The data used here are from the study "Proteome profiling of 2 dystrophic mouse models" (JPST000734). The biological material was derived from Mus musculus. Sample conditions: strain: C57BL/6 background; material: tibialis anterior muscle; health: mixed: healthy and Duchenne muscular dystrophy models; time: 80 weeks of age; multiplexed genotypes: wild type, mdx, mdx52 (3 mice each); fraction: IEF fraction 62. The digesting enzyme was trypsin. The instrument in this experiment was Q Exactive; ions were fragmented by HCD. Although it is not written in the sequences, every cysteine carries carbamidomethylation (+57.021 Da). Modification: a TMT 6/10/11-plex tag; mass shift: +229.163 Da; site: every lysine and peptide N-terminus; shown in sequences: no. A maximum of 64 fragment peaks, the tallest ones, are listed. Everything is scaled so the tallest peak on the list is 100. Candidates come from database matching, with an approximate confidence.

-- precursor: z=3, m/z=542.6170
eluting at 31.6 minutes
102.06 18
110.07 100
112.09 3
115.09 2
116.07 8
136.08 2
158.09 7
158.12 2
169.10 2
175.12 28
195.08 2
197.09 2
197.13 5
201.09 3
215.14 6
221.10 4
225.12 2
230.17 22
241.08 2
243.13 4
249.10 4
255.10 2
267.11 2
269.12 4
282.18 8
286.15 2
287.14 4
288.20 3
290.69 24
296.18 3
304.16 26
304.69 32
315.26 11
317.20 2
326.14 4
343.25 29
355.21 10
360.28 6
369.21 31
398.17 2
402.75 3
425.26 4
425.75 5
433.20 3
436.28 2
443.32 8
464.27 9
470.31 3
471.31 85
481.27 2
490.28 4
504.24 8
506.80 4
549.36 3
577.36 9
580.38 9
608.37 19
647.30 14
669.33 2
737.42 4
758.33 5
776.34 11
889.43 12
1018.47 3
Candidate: IQHELEE[Methyl]AEER
Probability correct: 45%
Also possible: LQHELEE[Methyl]AEER, probability 45%
Peaks accounted for for the first candidate:
ion	m/z
Imm-E	102.06
Imm-H	110.07
Imm-R-NH3	112.09
y1-NH3	158.09
y1	175.12
internal-AE	201.09
internal-EL-CO	215.14
internal-EL-H2O	225.12
whole tag	230.17
internal-EL	243.13
internal-HE-H2O	249.10
internal-HE	267.11
y2-H2O	286.15
y2-NH3	287.14
b3-NH3++	296.18
y2	304.16
b3++	304.69
a1	315.26
b1	343.25
b4++	369.21
b5++	425.75
y3	433.20
a2	443.32
b2	471.31
b6-H2O++	481.27
b6++	490.28
y4	504.24
a3	580.38
b3	608.37
y5	647.30
b4	737.42
y6-H2O	758.33
y6	776.34
y7	889.43
y8	1018.47